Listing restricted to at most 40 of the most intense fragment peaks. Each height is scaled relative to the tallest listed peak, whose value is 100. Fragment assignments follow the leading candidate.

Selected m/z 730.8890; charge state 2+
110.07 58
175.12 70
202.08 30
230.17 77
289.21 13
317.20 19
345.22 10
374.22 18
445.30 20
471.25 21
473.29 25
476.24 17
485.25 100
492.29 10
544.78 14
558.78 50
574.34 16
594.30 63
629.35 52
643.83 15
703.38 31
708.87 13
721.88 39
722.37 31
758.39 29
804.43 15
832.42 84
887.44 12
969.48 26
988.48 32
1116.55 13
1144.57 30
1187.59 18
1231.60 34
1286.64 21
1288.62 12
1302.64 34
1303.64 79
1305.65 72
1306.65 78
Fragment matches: 110.07 is imm(H), 175.12 is y1, 230.17 is tag ion, 289.21 is a1, 317.20 is b1, 345.22 is y3, 374.22 is b2, 445.30 is a3, 473.29 is b3, 476.24 is b7-18(2+), 485.25 is b7(2+), 492.29 is y4, 558.78 is b8(2+), 574.34 is b4, 594.30 is b9(2+), 629.35 is y5, 643.83 is b10(2+), 703.38 is b5, 721.88 is prec-18(2+), 722.37 is prec-17(2+), 758.39 is y6, 804.43 is a6, 832.42 is b6, 887.44 is y7, 969.48 is b7, 988.48 is y8, 1116.55 is b8, 1144.57 is y10, 1187.59 is b9
Sequence: (tmt)-SGVTEEHFAVR - 99%
Elemental formula: C61[13C]4H102N17[15N]O20
Error: +0.8 ppm
Matched intensity: 71%
Bond coverage: 10 of 10
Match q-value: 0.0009
Measured neutral mass: 1459.763 Da
Cleavage: one end was not made by the enzyme

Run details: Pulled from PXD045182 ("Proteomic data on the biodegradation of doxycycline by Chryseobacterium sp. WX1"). The sample material stems from Chryseobacterium sp. P567. Experimental condition: strain: WX1; material: cells; time: 24 h; medium: doxycycline degradation medium. The protease here was trypsin. Fragmentation: HCD; instrument: Orbitrap Exploris 480.